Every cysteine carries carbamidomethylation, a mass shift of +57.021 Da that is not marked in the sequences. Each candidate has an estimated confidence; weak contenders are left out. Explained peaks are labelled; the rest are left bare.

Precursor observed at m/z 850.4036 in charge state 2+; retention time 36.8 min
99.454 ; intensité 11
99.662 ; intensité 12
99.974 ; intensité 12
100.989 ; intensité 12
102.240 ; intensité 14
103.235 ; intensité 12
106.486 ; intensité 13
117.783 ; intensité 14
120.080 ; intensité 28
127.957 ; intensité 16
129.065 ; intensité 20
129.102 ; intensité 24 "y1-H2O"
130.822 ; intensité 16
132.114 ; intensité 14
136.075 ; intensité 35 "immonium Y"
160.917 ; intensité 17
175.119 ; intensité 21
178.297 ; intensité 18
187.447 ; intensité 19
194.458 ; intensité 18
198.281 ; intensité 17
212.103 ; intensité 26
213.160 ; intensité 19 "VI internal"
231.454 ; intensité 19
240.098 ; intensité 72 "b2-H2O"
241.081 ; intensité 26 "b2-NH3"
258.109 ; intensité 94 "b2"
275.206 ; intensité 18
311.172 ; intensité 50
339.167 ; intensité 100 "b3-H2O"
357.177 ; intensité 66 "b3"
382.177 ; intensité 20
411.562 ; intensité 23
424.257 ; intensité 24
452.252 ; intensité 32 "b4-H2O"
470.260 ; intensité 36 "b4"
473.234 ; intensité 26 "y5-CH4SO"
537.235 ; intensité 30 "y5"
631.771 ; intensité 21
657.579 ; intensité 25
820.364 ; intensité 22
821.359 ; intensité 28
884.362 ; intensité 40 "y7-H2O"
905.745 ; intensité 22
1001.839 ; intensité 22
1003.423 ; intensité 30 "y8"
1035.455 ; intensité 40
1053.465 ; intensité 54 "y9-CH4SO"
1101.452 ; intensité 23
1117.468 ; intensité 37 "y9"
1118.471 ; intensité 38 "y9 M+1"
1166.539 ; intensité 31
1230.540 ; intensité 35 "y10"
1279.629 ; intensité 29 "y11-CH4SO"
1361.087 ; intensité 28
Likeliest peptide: EQVIINTW[Oxidation]YGGEM[Oxidation]K
Match confidence: 40%
Precursor neutral mass: 1698.793 Da

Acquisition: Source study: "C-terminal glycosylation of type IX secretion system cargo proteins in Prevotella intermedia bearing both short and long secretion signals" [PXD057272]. The sample was taken from Prevotella intermedia ATCC 25611 = DSM 20706. Sample details: strain: ATCC 25611; medium: brain-heart infusion and tryptic soy broth with hemin, vitamin K and cysteine; time: 24 h growth. The enzyme used for digestion was trypsin. Instrument of acquisition: Orbitrap Fusion Lumos.